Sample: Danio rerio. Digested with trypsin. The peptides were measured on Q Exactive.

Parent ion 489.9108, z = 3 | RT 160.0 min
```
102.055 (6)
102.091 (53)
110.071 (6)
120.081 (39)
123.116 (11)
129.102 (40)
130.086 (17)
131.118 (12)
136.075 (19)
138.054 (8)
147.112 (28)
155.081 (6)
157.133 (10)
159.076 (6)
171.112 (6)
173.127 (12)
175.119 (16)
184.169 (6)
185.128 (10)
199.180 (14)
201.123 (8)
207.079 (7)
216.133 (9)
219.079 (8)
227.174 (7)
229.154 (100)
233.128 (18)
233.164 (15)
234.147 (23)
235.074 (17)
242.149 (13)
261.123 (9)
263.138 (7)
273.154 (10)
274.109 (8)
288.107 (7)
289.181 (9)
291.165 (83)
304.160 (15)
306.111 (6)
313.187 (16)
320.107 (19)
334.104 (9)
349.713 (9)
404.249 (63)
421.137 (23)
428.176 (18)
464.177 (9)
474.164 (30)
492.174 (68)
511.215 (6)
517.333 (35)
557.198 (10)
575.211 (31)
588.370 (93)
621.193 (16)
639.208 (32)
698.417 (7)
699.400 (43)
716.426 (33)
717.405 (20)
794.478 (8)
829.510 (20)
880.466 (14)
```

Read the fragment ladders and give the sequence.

The precursor at m/z 489.9108 with charge 3+ has a neutral mass of 1466.711 Da.

From a start of water plus a proton (19.018), the y ions read from the C-terminal end:
y1 147.112: +128.094 = K
y2 234.147: +87.035 = S
y3 291.165: +57.018 = G
y4 404.249: +113.084 = L/I
y5 517.333: +113.084 = L/I
y6 588.370: +71.037 = A
y7 716.426: +128.056 = Q
y8 829.510: +113.084 = L/I
Between the last y ion and the whole peptide (MH+): 638.21 = a stretch of undetermined residues

b series read N-terminus first; origin at a proton (1.007):
b2 235.074: +234.067 = a gap that may be M(+15.99) + S (this step gives no order)
b3 306.111: +71.037 = A
b4 421.137: +115.026 = D
b5 492.174: +71.037 = A
b6 639.208: +147.034 = M(+15.99)

Reading, N- to C-terminus: <gap 234.067>ADAM[+15.9949]LQALLGSK (unresolved stretches are given as masses). I and L are not distinguished.

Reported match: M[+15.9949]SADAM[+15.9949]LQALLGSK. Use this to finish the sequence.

M[+15.9949]S accounts for the 234.067 gap (calc. 234.067).
Whole peptide: calculated 1466.711 Da, measured 1466.711.

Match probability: 0.85
Other possibilities: M[+15.9949]SADSMLQALLGSK, 0.15
Peak assignments, assuming the first: 147.112 (y1), 234.147 (y2), 291.165 (y3), 404.249 (y4), 517.333 (y5), 588.370 (y6), 716.426 (y7), 829.510 (y8), 235.074 (b2), 306.111 (b3), 421.137 (b4), 492.174 (b5), 639.208 (b6), 129.102 (y1-H2O), 130.086 (y1-NH3), 216.133 (y2-H2O), 273.154 (y3-H2O), 698.417 (y7-H2O), 699.400 (y7-NH3), 349.713 (y7-H2O++), 428.176 (b5-CH4SO), 474.164 (b5-H2O), 575.211 (b6-CH4SO), 621.193 (b6-H2O), 207.079 (a2), 464.177 (a5), 157.133 (internal AL-CO), 159.076 (internal SA), 171.112 (internal LG), 185.128 (internal AL), 199.180 (internal LL-CO), 219.079 (internal AM[+15.9949]), 227.174 (internal LL), 242.149 (internal LQ), 261.123 (internal M[+15.9949]L), 313.187 (internal LQA), 334.104 (internal DAM[+15.9949])